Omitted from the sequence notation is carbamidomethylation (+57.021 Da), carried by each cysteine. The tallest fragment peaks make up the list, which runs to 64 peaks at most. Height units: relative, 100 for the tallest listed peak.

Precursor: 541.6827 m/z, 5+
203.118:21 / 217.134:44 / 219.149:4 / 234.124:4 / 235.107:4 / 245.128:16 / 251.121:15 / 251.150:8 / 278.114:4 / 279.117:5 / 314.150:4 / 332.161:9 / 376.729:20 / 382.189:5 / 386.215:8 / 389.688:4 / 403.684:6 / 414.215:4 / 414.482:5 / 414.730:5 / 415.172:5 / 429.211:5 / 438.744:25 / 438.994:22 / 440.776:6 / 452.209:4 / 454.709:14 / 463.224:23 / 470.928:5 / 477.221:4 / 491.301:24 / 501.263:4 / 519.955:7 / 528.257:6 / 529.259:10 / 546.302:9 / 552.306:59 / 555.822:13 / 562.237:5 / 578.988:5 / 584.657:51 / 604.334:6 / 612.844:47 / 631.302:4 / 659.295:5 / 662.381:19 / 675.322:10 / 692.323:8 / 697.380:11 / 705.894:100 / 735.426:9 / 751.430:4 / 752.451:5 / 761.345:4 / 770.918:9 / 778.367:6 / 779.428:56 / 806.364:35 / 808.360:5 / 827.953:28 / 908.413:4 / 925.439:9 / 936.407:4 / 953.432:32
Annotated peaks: y13++ 705.894 | y15+++ 552.306 | y14++ 779.428 | y16+++ 584.657 | y11++ 612.844 | int(FP-CO) 217.134 | b6 806.364 | b7 953.432 | y15++ 827.953 | y9++ 491.301 | y7++ 376.729 | y12++ 662.381 | int(FP) 245.128 | a2 251.121 | y10++ 555.822 | y13-NH3++ 697.380 | b4 529.259 | a7 925.439 | y14-NH3++ 770.918 | y7-NH3 735.426 | int(PFS) 332.161 | int(LH) 251.150 | b5 692.323 | y4 386.215 | y14+++ 519.955 | b6++ 403.684 | y8++ 440.776 | y11-NH3++ 604.334 | int(LHYN) 528.257 | a6 778.367 | int(MLH) 382.189 | y13+++ 470.928 | int(HYN) 415.172 | int(HYNF) 562.237 | y7 752.451 | b2 279.117 | int(PPFS) 429.211 | int(FS) 235.107 | a4 501.263 | b7-NH3 936.407 | int(PFS-H2O) 314.150 | int(YN) 278.114 | int(LHY) 414.215 | b7++ 477.221
Peptide call: FMLHYNFPPFSVNETKPLRGPGR, probability 99%
Modified residues: none | Formula: C126H186N34O31S | Calculated monoisotopic mass: 2703.3744 Da | Error: +1.0 ppm | Matched intensity: 80% | Bond coverage: 15 of 22 | Organism: Myxococcus xanthus | Observed mass: 2703.377 Da | Order taken from the database: F1-M2, L3-H4, P17-R19, G20-R23

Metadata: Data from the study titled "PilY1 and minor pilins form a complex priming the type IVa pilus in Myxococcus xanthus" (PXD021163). Material from Myxococcus xanthus DK 1622 was analysed. Proteins were proteolysed with trypsin. The experiment used Q Exactive as its mass spectrometer.